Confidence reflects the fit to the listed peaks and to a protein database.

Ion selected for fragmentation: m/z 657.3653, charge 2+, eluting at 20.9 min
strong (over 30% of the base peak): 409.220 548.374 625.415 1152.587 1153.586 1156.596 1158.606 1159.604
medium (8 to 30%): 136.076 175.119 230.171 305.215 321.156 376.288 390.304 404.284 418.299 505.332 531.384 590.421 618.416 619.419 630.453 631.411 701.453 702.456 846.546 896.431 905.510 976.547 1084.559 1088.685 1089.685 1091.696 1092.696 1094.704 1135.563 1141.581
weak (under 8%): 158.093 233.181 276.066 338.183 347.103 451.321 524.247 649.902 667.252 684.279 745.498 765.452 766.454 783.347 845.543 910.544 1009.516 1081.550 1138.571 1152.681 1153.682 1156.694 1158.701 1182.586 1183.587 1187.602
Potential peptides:
#1 [TMTpro]-ILVC[Carbamidomethyl]DAYR (secure)
Mods: a TMTpro tag on the N-terminus and carbamidomethylation on C4; Molecular formula: C52[13C]7H97N13[15N]2O16S; Error: +2.0 ppm; Source protein: Coatomer subunit beta (Copb1, Q9JIF7); Protein positions: 99-106; Taxon: Mus musculus; Observed mass: 1312.716 Da; Peptide ends: one end was not made by the enzyme; Residues the ladder does not order: none
Peak annotations:
| m/z | ion |
|---|---|
| 175.119 | y1 |
| 338.183 | y2 |
| 409.220 | y3 |
| 524.247 | y4 |
| 684.279 | y5 |
| 783.347 | y6 |
| 896.431 | y7 |
| 418.299 | b1 |
| 531.384 | b2 |
| 630.453 | b3 |
| 905.510 | b5 |
| 976.547 | b6 |
| 158.093 | y1-NH3 |
| 321.156 | y2-NH3 |
| 667.252 | y5-NH3 |
| 390.304 | a1 |
| 347.103 | internal-C[Carbamidomethyl]DA |
| 136.076 | imm. Y |
| 305.215 | intact tag |

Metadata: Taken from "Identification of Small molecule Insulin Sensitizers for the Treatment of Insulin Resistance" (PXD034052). Sample source (organism): Mus musculus. Experimental condition: multiplex: pooled TMTpro-16plex channels of mixed experimental conditions. The digest was prepared with trypsin. Acquisition details: instrument Orbitrap Eclipse, fragmentation HCD.